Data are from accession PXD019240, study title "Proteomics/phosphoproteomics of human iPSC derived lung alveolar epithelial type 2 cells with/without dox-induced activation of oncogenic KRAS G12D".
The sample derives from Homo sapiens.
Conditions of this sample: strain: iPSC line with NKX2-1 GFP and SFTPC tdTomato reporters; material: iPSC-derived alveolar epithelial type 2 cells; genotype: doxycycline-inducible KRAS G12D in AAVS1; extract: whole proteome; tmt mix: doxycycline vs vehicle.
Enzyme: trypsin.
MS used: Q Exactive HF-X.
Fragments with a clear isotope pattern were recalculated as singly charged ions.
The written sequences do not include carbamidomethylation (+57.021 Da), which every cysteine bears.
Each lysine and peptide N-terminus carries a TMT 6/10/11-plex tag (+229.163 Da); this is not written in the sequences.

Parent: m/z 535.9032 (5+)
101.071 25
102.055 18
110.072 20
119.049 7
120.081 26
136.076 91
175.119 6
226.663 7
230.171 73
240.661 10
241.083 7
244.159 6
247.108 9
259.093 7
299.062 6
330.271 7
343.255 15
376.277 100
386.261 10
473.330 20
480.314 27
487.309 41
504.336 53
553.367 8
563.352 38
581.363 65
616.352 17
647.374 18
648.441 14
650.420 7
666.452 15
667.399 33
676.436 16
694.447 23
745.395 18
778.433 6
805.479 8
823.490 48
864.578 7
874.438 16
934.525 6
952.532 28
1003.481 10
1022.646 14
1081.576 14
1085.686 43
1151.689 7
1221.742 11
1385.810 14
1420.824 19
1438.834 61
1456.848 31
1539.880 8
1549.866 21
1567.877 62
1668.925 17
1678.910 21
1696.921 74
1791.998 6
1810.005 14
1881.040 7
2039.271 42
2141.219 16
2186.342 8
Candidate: LHTLEEEKEELAQYQK, probability 99%
Explained intensity: 76%; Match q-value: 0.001; Source protein: Structural maintenance of chromosomes protein 3 (SMC3, Q9UQE7); Position in protein: 200-215; Order not shown by the fragments: none
Peaks accounted for:
101.071 25 imm Q
102.055 18 imm E
110.072 20 imm H
119.049 7 unassigned
120.081 26 unassigned
136.076 91 imm Y
175.119 6 unassigned
226.663 7 unassigned
230.171 73 tag ion
240.661 10 b2^2
241.083 7 EE-18 internal
244.159 6 y2-17^2
247.108 9 unassigned
259.093 7 EE internal
299.062 6 unassigned
330.271 7 unassigned
343.255 15 b1
376.277 100 y1
386.261 10 unassigned
473.330 20 unassigned
480.314 27 b2
487.309 41 y2-17
504.336 53 y2
553.367 8 a3
563.352 38 b3-18
581.363 65 b3
616.352 17 EEK internal
647.374 18 unassigned
648.441 14 unassigned
650.420 7 unassigned
666.452 15 a4
667.399 33 y3
676.436 16 b4-18
694.447 23 b4
745.395 18 EEEK internal
778.433 6 unassigned
805.479 8 b5-18
823.490 48 b5
864.578 7 unassigned
874.438 16 unassigned
934.525 6 b6-18
952.532 28 b6
1003.481 10 unassigned
1022.646 14 unassigned
1081.576 14 b7
1085.686 43 unassigned
1151.689 7 unassigned
1221.742 11 unassigned
1385.810 14 unassigned
1420.824 19 b8-18
1438.834 61 b8
1456.848 31 unassigned
1539.880 8 a9
1549.866 21 b9-18
1567.877 62 b9
1668.925 17 a10
1678.910 21 b10-18
1696.921 74 b10
1791.998 6 b11-18
1810.005 14 b11
1881.040 7 b12
2039.271 42 unassigned
2141.219 16 unassigned
2186.342 8 unassigned